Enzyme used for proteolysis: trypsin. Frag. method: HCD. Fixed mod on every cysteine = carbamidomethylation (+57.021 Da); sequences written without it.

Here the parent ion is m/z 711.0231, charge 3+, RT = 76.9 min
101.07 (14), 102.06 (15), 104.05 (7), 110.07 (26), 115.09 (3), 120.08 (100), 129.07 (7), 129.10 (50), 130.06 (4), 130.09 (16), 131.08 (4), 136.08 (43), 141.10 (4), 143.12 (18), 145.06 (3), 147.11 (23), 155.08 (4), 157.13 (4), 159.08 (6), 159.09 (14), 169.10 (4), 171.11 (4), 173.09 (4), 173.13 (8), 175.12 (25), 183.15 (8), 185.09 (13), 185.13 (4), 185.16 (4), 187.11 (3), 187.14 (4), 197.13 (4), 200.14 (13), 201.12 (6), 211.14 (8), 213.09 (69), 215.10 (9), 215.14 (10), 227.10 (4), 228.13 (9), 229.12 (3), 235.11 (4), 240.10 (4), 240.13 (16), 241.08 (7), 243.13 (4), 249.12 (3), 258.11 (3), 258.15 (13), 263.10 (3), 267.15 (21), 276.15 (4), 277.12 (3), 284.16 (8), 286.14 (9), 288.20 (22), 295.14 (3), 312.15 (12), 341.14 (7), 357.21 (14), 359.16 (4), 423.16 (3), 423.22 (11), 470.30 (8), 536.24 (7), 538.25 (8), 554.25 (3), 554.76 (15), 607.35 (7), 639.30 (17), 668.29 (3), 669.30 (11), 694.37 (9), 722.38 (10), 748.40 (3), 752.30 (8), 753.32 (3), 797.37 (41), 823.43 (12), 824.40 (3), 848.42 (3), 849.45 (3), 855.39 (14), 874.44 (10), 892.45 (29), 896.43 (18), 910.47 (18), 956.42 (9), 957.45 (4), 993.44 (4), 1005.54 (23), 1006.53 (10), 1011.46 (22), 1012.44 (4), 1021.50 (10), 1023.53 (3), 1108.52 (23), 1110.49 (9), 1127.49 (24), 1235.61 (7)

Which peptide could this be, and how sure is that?
(carb)-TIVLHDTSLPDVSATDFEK
How sure: 99%

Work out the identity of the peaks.
- 102.06: imm. E
- 110.07: imm. H
- 120.08: imm. F
- 129.10: y1-H2O
- 130.09: y1-NH3
- 131.08: int. SA-CO
- 145.06: b1
- 147.11: y1
- 155.08: int. AT-H2O
- 159.08: int. SA
- 169.10: int. VS-H2O
- 173.09: int. AT
- 173.13: int. SL-CO
- 183.15: int. LP-CO
- 185.09: int. PD-CO
- 187.11: int. VS
- 201.12: int. SL
- 211.14: int. LP
- 213.09: int. PD
- 215.10: int. DV
- 235.11: int. DF-CO
- 240.13: b2-H2O
- 249.12: int. FE-CO
- 258.15: b2
- 263.10: int. DF
- 276.15: y2
- 277.12: int. FE
- 312.15: int. PDV
- 357.21: b3
- 423.22: y3
- 470.30: b4
- 538.25: y4
- 554.76: y10++
- 607.35: b5
- 639.30: y5
- 722.38: b6
- 797.37: y7
- 823.43: b7
- 892.45: b8-H2O
- 896.43: y8
- 910.47: b8
- 993.44: y9-H2O
- 1005.54: b9-H2O
- 1011.46: y9
- 1023.53: b9
- 1108.52: y10
- 1235.61: b11

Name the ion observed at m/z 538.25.
The annotation at m/z 538.25 is y4, which stands for the last 4 residues (DFEK), charge 1+.

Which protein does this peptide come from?
Ketohexokinase (KHK, P50053), residues 109 to 127.

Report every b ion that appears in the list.
b1, b2, b3, b4, b5, b6, b7, b8, b9 and b11.